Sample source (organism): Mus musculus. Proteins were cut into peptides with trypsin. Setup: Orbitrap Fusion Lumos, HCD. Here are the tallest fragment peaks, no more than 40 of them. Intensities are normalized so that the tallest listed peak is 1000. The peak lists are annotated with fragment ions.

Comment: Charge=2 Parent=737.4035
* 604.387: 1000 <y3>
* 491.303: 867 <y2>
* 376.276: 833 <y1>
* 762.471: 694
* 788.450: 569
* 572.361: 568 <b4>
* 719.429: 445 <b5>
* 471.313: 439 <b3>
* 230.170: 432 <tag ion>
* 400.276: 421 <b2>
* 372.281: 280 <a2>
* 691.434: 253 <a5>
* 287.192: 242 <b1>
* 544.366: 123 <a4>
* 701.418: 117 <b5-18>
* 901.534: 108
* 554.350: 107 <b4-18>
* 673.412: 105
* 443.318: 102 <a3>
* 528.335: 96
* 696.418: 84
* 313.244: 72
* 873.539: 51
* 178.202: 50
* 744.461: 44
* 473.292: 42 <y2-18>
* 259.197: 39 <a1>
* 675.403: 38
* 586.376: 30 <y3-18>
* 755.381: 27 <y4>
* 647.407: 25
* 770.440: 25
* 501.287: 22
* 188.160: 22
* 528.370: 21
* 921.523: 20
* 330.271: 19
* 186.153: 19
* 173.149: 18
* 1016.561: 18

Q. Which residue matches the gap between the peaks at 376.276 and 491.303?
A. Observed 115.027, residue mass 115.027, matched to aspartate (D).

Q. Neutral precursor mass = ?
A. The calculation (m/z − 1.00728) × 2 returns 1472.792 Da.

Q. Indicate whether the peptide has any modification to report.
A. Yes, report a TMT 6/10/11-plex tag on the N-terminus, trioxidation on C6 and a TMT 6/10/11-plex tag on K9.

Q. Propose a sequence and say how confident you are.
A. [TMT6plex]-GLATFC[Trioxidation]LDK[TMT6plex]
Probability correct: 90%